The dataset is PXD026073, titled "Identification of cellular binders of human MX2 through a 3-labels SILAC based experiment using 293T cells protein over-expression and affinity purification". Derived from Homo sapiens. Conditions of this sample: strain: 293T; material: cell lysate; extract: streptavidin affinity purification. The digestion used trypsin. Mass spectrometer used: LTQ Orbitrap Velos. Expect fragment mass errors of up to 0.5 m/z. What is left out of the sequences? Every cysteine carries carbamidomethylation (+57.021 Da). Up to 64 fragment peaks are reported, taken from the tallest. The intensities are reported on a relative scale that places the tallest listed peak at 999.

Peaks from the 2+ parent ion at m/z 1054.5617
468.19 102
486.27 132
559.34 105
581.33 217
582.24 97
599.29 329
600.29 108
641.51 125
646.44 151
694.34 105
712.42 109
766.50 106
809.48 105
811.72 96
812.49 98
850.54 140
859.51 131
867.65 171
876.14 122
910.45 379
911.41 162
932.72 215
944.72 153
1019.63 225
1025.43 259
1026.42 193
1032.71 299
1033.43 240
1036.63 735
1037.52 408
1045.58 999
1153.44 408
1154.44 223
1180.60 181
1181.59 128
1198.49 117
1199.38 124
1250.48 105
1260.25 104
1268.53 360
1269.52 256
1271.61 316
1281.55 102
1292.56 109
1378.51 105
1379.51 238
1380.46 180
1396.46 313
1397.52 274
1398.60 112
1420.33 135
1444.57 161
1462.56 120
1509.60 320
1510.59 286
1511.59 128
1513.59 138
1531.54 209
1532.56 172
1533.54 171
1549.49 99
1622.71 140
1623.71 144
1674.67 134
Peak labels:
- 468.19: b(4)-H2O
- 486.27: b(4)
- 559.34: y(4)
- 581.33: b(5)-H2O
- 599.29: b(5)
- 600.29: b(5) M+1
- 646.44: y(5)
- 694.34: b(6)-H2O
- 712.42: b(6)
- 809.48: y(6)
- 876.14: y(14)++
- 910.45: y(7)
- 911.41: y(7) M+1
- 932.72: y(15)++
- 1025.43: y(8)
- 1026.42: y(8) M+1
- 1045.58: prec-H2O++
- 1153.44: y(9)
- 1154.44: y(9) M+1
- 1180.60: b(10)-H2O
- 1181.59: b(10)-H2O M+1
- 1198.49: b(10)
- 1250.48: y(10)-H2O
- 1268.53: y(10)
- 1269.52: y(10) M+1
- 1281.55: b(11)-H2O
- 1378.51: y(11)-H2O
- 1379.51: y(11)-NH3
- 1380.46: y(11)-NH3 M+1
- 1396.46: y(11)
- 1397.52: y(11) M+1
- 1444.57: b(12)-H2O
- 1462.56: b(12)
- 1509.60: y(12)
- 1510.59: y(12) M+1
- 1531.54: b(13)-H2O
- 1532.56: b(13)-H2O M+1
- 1549.49: b(13)
- 1622.71: y(13)
- 1623.71: y(13) M+1
Call: (+26)-AM(ox)LQLLQDKDTYSWLLK (0.75)
Precursor neutral mass: 2107.109 Da